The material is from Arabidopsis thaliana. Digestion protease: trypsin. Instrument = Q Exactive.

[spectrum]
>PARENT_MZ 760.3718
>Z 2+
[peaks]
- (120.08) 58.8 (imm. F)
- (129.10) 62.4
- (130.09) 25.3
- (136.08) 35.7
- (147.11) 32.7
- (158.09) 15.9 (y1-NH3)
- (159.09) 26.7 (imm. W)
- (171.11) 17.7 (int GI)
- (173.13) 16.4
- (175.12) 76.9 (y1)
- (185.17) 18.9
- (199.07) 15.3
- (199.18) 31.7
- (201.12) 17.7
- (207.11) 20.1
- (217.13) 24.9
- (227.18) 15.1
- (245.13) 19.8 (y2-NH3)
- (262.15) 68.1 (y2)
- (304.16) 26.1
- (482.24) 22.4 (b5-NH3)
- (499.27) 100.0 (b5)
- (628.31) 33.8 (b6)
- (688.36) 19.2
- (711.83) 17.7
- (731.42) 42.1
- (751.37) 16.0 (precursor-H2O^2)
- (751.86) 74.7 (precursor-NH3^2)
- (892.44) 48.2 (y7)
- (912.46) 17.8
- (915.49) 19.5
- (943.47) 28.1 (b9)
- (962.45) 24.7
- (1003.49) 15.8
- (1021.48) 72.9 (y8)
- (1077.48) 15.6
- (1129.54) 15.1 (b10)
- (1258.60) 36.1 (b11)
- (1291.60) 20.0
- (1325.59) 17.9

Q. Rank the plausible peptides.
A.
#1 RGGIDEPFAWESR (99%)

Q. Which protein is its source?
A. Ribonuclease TUDOR 2 (TSN2, Q9FLT0), residues 56 to 68; number of other genes with the same peptide: 1.